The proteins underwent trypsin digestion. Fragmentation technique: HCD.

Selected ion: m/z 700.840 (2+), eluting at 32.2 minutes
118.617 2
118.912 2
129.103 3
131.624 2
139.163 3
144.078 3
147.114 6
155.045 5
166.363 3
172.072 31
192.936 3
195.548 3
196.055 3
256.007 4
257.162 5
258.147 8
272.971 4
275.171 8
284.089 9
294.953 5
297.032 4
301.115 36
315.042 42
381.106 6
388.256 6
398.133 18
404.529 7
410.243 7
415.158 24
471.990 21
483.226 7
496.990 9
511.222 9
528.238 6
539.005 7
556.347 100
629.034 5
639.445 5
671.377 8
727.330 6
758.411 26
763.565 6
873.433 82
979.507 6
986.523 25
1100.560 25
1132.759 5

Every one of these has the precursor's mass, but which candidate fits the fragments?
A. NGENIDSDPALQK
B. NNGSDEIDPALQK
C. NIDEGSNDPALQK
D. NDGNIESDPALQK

Choose A, NGENIDSDPALQK.

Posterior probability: 0.99
Assigned peaks: 147.114 = y1; 275.171 = y2; 388.256 = y3; 556.347 = y5; 671.377 = y6; 758.411 = y7; 873.433 = y8; 986.523 = y9; 1100.560 = y10; 172.072 = b2; 301.115 = b3; 415.158 = b4; 528.238 = b5; 129.103 = y1-H2O; 257.162 = y2-H2O; 258.147 = y2-NH3; 155.045 = b2-NH3; 284.089 = b3-NH3; 398.133 = b4-NH3; 511.222 = b5-NH3; 144.078 = a2; 410.243 = int(PALQ)